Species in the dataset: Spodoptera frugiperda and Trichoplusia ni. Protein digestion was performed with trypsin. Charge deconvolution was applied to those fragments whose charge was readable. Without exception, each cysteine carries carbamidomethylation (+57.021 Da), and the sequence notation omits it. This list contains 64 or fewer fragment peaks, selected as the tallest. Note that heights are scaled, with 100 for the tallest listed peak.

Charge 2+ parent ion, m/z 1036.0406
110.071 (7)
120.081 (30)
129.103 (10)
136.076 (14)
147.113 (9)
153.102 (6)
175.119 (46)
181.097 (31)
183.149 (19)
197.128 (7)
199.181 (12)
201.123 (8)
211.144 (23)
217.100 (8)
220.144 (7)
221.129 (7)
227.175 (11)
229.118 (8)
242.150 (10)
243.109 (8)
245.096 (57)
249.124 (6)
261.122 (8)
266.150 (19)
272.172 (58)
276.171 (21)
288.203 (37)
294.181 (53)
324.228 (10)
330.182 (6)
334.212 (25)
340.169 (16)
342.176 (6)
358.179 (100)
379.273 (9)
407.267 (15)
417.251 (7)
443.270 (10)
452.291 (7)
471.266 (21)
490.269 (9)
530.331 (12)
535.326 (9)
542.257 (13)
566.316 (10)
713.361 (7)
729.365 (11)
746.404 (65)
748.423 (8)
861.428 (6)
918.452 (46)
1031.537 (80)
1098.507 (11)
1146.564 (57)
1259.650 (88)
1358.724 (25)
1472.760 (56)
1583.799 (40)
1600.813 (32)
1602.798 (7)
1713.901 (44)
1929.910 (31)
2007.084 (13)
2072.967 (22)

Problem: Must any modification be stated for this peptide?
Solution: Yes, the following: oxidation on M1.

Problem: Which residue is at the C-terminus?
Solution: Arginine, i.e. R.

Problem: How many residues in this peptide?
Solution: The peptide has 18 residues.

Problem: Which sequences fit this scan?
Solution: M[Oxidation]PIIQNVIDLGDSEIELR
Confidence: almost certain, 99%
Close rivals: none found

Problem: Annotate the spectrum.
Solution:
b3: 358.179
y11: 1259.650
y9: 1031.537
y6: 746.404
y10: 1146.564
b2: 245.096
y13: 1472.760
b3-CH4SO: 294.181
y1: 175.119
y8: 918.452
y15: 1713.901
y14-NH3: 1583.799
y2: 288.203
y14: 1600.813
b2-CH4SO: 181.097
y12: 1358.724
int(PI): 211.144
b4: 471.266
int(PI-CO): 183.149
b3-H2O: 340.169
b4-CH4SO: 407.267
y4: 530.331
int(II-CO): 199.181
int(II): 227.175
int(PII): 324.228
a4: 443.270
int(IQ): 242.150
b5-CH4SO: 535.326
a2: 217.100
int(QN): 243.109
int(ID): 229.118
int(ID-CO): 201.123
b6: 713.361
int(QNV): 342.176
a3: 330.182
y7: 861.428

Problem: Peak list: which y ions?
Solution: y1, y2, y4, y6, y7, y8, y9, y10, y11, y12, y13, y14 and y15.